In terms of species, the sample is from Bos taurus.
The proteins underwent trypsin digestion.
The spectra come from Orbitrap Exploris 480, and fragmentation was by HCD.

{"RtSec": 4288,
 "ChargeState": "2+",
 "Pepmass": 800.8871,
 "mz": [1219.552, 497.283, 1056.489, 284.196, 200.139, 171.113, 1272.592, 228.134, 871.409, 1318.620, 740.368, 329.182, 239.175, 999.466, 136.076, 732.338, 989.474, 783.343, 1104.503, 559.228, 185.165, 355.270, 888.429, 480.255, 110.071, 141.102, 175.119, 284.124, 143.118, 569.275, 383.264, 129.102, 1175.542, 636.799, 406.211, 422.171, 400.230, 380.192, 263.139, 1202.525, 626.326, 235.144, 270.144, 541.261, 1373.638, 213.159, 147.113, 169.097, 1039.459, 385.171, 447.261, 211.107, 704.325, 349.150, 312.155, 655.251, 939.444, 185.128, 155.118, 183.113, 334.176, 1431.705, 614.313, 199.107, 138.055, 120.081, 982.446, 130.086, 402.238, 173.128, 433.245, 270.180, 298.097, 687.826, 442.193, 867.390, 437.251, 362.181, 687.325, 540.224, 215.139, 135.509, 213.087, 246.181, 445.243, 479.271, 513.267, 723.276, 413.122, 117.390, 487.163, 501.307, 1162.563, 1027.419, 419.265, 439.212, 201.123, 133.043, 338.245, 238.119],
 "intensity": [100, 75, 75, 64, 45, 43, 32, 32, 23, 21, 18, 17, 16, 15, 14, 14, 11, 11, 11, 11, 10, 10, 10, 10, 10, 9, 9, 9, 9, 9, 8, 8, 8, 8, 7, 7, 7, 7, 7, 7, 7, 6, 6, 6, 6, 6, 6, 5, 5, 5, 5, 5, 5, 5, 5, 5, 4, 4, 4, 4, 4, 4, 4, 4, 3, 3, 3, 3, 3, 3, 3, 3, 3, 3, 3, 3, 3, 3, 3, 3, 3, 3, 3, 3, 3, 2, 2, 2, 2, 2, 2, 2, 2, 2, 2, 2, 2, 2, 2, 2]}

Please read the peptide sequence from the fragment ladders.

The 2+ precursor ion, m/z 800.8871, has neutral mass 1599.760 Da.

y ions, from the C-terminus, starting at water plus a proton (19.018):
y1 147.113: +128.095 = K
y2 246.181: +99.068 = V
y3 406.211: +160.030 = C(+57.02)
y4 569.275: +163.064 = Y
y5 732.338: +163.063 = Y
y ion 888.429: +156.091 = tentatively R, or G + V, order unknown
y ion 989.474: +101.045 = T
y ion 1104.503: +115.029 = D
y ion 1175.542: +71.039 = A
y ion 1272.592: +97.050 = P
y ion 1373.638: +101.046 = T
End of the y ladder to MH+: 227.13 = tentatively A + R, or L/I + N, or Q + V, order unknown

Starting from a proton (1.007), the b series reads from the N-terminus:
b2 228.134: +227.127 = tentatively A + R, or L/I + N, or Q + V, order unknown
b3 329.182: +101.048 = T

Together the steps give <gap 227.127>TPADT<gap 156.091>YYC(cam)VK, with each open stretch written as its mass.

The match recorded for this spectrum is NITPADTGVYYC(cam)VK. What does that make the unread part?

NI weighs 227.127, for the gap of 227.127.
GV weighs 156.090, for the gap of 156.091.
Calculated mass 1599.760 Da; observed 1599.760 Da.

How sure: 0.99
Identified fragments:
129.102	y1-H2O
130.086	y1-NH3
133.043	imm(C(cam))
136.076	imm(Y)
147.113	y1
200.139	a2
211.107	b2-NH3
228.134	b2
246.181	y2
270.144	int(TPA)
284.124	int(PAD)
312.155	b3-NH3
329.182	b3
385.171	int(TPAD)
406.211	y3
442.193	int(PADTG)
487.163	int(YYC(cam))
541.261	int(PADTGV)
569.275	y4
636.799	y11^2+
687.325	y12^2+
687.826	y12^2+ 13C
732.338	y5
871.409	y7-NH3
888.429	y7
989.474	y8
1104.503	y9
1175.542	y10
1272.592	y11
1373.638	y12